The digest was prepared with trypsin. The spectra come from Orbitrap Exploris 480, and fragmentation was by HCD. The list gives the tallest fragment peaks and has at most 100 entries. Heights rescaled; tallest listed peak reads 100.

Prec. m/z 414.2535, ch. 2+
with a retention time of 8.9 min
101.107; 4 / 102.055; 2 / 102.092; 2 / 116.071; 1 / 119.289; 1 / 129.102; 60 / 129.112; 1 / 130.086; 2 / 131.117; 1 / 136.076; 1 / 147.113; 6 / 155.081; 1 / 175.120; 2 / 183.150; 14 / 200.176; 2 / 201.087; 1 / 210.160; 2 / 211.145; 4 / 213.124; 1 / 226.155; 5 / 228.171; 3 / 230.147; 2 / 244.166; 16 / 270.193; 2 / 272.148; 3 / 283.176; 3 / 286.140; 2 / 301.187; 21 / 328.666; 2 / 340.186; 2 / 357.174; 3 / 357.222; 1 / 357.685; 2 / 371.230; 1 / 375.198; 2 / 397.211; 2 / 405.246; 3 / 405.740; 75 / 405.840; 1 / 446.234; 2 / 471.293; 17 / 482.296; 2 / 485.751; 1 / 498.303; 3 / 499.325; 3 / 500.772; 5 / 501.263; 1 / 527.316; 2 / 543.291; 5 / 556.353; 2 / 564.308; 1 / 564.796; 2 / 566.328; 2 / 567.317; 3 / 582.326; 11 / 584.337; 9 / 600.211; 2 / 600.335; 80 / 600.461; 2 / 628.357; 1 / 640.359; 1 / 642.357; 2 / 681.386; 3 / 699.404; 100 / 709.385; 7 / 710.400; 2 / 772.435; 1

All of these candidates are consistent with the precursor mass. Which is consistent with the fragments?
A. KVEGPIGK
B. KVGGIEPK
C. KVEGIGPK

Option C. A count of matched b and y ions gives 6 for A, 7 for B and 9 for C.

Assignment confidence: very strong
Interpreted peaks: a1 101.107; immonium E 102.055; y1-H2O 129.102; y1-NH3 130.086; y1 147.113; internal GP 155.081; a2 200.176; b2-H2O 210.160; b2-NH3 211.145; y2-H2O 226.155; b2 228.171; y2 244.166; y3-H2O 283.176; internal VEG 286.140; y3 301.187; b3-NH3 340.186; internal EGIG 357.174; b4-NH3 397.211; precursor-H2O++ 405.246; precursor-NH3++ 405.740; y5 471.293; a5 499.325; b5 527.316; b6-H2O 566.328; b6-NH3 567.317; y6-H2O 582.326; b6 584.337; y6 600.335; y7 699.404
Likely also present: RLLDEEKTKPAAER, charge 4, m/z 414.73; its peaks: y1 175.120; b2 270.193; y3 375.198; y4 446.234; b4 498.303; y5 543.291; y7 772.435